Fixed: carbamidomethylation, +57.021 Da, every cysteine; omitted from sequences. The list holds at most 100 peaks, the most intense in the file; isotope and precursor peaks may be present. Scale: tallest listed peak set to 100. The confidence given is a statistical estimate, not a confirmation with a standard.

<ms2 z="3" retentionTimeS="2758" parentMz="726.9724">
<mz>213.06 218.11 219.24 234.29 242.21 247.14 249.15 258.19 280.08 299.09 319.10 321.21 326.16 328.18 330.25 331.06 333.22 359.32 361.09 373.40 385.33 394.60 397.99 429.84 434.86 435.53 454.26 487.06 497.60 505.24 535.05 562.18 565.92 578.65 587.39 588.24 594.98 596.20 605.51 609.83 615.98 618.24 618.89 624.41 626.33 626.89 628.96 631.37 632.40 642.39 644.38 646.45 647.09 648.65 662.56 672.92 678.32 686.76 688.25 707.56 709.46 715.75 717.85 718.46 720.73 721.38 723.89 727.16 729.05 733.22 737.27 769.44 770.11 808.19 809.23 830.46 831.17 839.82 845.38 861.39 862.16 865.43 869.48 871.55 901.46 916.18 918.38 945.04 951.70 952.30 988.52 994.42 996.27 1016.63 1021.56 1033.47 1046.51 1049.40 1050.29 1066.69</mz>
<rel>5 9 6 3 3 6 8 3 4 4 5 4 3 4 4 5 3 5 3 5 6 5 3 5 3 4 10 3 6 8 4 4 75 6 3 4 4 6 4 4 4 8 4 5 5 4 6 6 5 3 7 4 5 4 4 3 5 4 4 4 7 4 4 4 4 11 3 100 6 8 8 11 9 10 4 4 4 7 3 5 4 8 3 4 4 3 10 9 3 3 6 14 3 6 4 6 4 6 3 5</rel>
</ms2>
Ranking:
1) STCSCPDLQPN(+0.98)GQDLGESGR [0.98]
Elemental formula: C84H135N27O37S2; Theoretical neutral mass: 2177.8954 Da; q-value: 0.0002; Source protein: Nardilysin (Nrdc, Q8BHG1); Protein's organism: Mus musculus; Observed mass: 2177.895 Da; Residues whose order the peaks leave open: S1-C5, P6-D7, L8-Q9, G16-E17, S18-R20
Fragment annotation:
ion	m/z
y3	319.10
y5	505.24
y6	618.24
y7	733.22
y8	861.39
y9	918.38
y10	1033.47
y11 2+	565.92
b5	596.20
b7	808.19
b9	1049.40
b11 2+	631.37
b3-H2O	331.06
b7 isotope	809.23
b9 isotope	1050.29

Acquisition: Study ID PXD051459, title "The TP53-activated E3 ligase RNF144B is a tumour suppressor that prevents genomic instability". Species: Mus musculus. The study asks which proteins the TP53 target E3 ubiquitin ligase RNF144B controls during suppression of transformation. Oncogene-expressing (E1A and HRas G12V) mouse embryonic fibroblasts carrying a control shRNA against Renilla luciferase or an shRNA against Rnf144b were compared by label-free steady-state proteomics in three biological replicates each. Sample conditions: material: oncogene-expressing (E1A, HRas G12V) mouse embryonic fibroblasts; genotype: Rnf144b knockdown (shRNA); medium: DMEM with 10% FBS. Protein digestion was performed with trypsin. The mass spectrometer used was Orbitrap Eclipse, with HCD as the fragmentation method. Fragment m/z values are accurate only to about 0.5.